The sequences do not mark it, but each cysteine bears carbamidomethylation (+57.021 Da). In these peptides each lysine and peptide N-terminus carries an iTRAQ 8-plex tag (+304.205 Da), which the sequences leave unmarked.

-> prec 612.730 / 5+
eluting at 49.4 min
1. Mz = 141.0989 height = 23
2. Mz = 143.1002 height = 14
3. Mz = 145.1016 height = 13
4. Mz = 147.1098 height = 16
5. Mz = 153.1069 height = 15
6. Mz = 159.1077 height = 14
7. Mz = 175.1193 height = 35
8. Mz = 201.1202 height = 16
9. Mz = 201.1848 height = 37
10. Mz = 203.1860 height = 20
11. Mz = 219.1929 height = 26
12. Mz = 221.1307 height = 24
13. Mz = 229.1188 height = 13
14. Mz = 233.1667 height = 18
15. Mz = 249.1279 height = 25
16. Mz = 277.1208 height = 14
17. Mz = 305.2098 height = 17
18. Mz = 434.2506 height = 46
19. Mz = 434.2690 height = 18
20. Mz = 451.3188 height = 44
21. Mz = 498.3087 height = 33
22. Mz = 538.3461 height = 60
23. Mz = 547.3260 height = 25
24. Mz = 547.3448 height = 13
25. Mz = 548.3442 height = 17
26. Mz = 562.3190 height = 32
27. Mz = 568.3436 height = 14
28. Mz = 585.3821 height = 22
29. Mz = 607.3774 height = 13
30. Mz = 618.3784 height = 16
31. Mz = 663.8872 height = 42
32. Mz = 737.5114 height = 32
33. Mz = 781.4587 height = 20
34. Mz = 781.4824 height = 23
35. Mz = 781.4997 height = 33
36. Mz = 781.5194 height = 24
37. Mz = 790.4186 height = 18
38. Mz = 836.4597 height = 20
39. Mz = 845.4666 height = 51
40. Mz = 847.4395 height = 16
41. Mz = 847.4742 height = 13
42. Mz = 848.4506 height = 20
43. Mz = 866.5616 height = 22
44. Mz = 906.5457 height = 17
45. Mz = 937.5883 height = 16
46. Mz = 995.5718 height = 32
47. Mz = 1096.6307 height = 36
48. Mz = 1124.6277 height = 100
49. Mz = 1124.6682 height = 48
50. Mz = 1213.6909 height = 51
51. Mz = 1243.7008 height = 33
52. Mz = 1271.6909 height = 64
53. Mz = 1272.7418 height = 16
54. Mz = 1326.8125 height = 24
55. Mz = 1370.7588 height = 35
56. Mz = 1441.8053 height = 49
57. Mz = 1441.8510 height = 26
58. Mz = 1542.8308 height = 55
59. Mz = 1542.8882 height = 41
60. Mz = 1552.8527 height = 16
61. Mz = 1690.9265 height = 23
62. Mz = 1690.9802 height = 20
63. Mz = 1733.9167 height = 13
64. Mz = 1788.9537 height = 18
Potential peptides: {"KEEEFVFTDIFERPVPSLLR": "99%"}
Elemental formula: C128[13C]14H223N33[15N]2O39
Matched intensity: 41%
Backbone bonds with an ion: 14 of 19
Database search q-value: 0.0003
Precursor neutral mass: 3058.614 Da
Stretches of unproven order: F11-E12, P14-V15, P16-L19
Fragment assignments: 175.1193 (y_1), 305.2098 (intact tag), 498.3087 (b_3^2), 568.3436 (y_5-NH3), 585.3821 (y_5), 607.3774 (internal PVPSLL), 663.8872 (y_11^2), 737.5114 (b_1), 781.4997 (y_7), 836.4597 (y_14-H2O^2), 845.4666 (y_14^2), 866.5616 (b_2), 937.5883 (y_8), 1124.6277 (b_4), 1213.6909 (y_10), 1271.6909 (b_5), 1326.8125 (y_11), 1370.7588 (b_6), 1441.8053 (y_12), 1542.8882 (y_13), 1733.9167 (b_9)

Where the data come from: The sample was obtained from Arachis hypogaea. The sample: run type: fraction series; material: shell; extract: high-pH reversed-phase peptide fraction; itraq channels: mixed treatment conditions. The proteins were cleaved with trypsin. The spectra were recorded on TripleTOF 5600.